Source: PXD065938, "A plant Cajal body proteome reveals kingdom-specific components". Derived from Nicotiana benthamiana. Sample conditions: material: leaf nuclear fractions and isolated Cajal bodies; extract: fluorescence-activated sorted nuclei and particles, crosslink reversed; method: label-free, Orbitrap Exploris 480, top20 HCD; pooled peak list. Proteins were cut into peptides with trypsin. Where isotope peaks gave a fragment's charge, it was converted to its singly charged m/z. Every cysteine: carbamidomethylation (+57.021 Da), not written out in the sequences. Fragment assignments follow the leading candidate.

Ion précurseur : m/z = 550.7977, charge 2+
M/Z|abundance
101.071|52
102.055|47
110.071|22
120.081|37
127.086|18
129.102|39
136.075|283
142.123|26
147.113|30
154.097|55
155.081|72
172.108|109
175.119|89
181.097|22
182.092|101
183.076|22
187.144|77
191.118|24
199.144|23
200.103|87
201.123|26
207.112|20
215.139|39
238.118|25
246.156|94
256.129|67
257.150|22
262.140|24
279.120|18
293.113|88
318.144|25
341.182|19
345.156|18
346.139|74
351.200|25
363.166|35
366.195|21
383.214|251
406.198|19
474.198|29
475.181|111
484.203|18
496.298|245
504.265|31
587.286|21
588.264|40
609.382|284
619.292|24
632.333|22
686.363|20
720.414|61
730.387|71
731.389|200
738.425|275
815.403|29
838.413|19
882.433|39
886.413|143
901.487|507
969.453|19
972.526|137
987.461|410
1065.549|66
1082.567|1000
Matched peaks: 175.119 y_1 +R, 246.156 y_2 +A, 383.214 y_3 +H, 496.298 y_4 +I, 609.382 y_5 +L, 738.425 y_6 +E, 901.487 y_7 +Y, 972.526 y_8 +A, 200.103 b_2 +QA, 363.166 b_3 +Y, 720.414 y_6-H2O, 182.092 b_2-H2O, 183.076 b_2-NH3, 345.156 b_3-H2O, 346.139 b_3-NH3, 474.198 b_4-H2O, 475.181 b_4-NH3, 587.286 b_5-H2O, 588.264 b_5-NH3, 838.413 b_7-NH3, 101.071 a_1, 172.108 a_2, 293.113 int. YE, 406.198 int. YEL, 102.055 imm(E), 110.071 imm(H), 136.075 imm(Y)
Putative peptide: QAYELIHAR (high, 99%)
Mods: none
Error: +3.1 ppm
Share of listed intensity explained: 52%
Bond coverage: 8 of 8
Residues the ladder does not order: none